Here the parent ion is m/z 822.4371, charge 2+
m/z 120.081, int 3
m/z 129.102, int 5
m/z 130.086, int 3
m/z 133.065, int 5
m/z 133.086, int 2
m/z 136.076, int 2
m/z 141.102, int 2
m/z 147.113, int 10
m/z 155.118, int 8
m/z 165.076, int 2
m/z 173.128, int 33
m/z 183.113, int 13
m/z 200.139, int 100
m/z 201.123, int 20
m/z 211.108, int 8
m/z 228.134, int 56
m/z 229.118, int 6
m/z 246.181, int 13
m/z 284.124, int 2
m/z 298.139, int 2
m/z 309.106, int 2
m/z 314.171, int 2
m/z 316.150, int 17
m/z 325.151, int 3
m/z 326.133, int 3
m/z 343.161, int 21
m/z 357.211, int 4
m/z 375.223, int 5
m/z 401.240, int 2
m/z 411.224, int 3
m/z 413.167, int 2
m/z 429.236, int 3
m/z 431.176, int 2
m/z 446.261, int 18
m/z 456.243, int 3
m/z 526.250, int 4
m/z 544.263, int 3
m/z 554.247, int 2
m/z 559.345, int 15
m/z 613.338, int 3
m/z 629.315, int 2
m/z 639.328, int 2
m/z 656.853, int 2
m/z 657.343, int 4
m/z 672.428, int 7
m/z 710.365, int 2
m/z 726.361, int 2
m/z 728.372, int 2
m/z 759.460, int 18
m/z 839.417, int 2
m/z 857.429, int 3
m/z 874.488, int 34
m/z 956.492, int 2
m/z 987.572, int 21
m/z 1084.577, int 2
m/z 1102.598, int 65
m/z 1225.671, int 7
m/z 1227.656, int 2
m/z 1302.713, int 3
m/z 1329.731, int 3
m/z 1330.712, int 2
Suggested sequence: (+43.01)-N(+0.98)RNLDLDSIIAEVK, low; or (+43.01)-NRN(+0.98)LDLDSIIAEVK, very low; or (+43.01)-NR(+0.98)NLDLDSIIAEVK, very low
These differ only in where the modification sits.
Labelled peaks for the first candidate:
y1-H2O+: 129.102
y1-NH3+: 130.086
y1+: 147.113
y2+: 246.181
LDS-H2O internal: 298.139
IAE internal: 314.171
LDS internal: 316.150
NLD internal: 343.161
y3-H2O+: 357.211
y3+: 375.223
y4-NH3+: 429.236
DLDS internal: 431.176
y4+: 446.261
NLDL internal: 456.243
y5+: 559.345
y12-NH3++: 656.853
y6+: 672.428
y7+: 759.460
y8+: 874.488
y9+: 987.572
y10+: 1102.598
y12+: 1329.731

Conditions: In terms of species, the sample is from Homo sapiens. Fragmentation: HCD.